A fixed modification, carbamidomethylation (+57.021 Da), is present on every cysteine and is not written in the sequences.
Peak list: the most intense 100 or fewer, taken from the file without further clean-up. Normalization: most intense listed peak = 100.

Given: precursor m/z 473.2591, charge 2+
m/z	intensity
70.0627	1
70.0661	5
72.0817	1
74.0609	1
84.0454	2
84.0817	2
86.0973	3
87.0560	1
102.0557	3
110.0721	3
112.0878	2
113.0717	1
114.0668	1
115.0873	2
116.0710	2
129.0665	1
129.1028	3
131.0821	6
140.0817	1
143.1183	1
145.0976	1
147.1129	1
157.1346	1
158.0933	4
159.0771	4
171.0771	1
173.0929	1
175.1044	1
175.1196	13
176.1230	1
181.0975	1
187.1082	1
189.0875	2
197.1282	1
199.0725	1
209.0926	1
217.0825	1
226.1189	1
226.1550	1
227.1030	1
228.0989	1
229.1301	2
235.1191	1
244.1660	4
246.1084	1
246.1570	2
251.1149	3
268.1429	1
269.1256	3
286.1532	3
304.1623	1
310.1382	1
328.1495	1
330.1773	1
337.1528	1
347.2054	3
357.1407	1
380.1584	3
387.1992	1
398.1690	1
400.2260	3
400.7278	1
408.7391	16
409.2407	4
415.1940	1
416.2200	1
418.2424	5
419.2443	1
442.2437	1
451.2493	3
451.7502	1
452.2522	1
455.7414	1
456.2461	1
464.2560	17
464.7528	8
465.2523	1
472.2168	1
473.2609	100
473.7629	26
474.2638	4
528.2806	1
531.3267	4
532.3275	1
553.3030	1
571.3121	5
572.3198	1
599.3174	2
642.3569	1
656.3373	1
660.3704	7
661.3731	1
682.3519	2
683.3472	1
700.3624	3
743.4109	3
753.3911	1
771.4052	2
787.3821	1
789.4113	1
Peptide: ERELATAR (99%)
Elemental formula: C38H68N14O14
Matched intensity: 73%
Bonds covered: 7 of 7
Protein's organism: Gibberella zeae
Measured neutral mass: 944.504 Da
Explained peaks: 473.2609: prec++, 473.7629: prec++ iso1, 464.2560: prec-H2O++, 408.7391: y(7)++, 175.1196: y(1)+, 660.3704: y(6)+, 418.2424: y(4)+, 531.3267: y(5)+, 409.2407: y(7)++ iso1, 474.2638: prec++ iso2, 158.0933: y(1)-NH3+, 269.1256: b(2)-NH3+, 102.0557: a(1)+, 86.0973: imm(L/I), 347.2054: y(3)+, 286.1532: b(2)+, 700.3624: b(6)+, 743.4109: a(7)+, 112.0878: imm(R-NH3), 682.3519: b(6)-H2O+, 229.1301: y(2)-NH3+, 599.3174: b(5)+, 771.4052: b(7)+, 84.0454: imm(E-H2O), 246.1570: y(2)+, 74.0609: imm(T), 642.3569: y(6)-H2O+, 528.2806: b(4)+, 330.1773: y(3)-NH3+, 398.1690: b(3)-NH3+, 415.1940: b(3)+, 661.3731: y(6)+ iso1, 532.3275: y(5)+ iso1, 753.3911: b(7)-H2O+, 145.0976: internal AT-CO, 176.1230: y(1)+ iso1, 173.0929: internal AT, 387.1992: a(3)+, 419.2443: y(4)+ iso1, 268.1429: b(2)-H2O+

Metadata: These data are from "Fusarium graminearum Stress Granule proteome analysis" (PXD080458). Derived from Fusarium graminearum. Stress granule-enriched fraction separated by SDS-PAGE; bands excised and trypsin digested; EASY-nLC-1000 with PepMap C18, 90 min gradient; Q Exactive, positive mode, data-dependent top-10 HCD. Sample details: extract: stress granule-enriched fraction. Peptides were produced with trypsin as the protease. The instrument used was Q Exactive.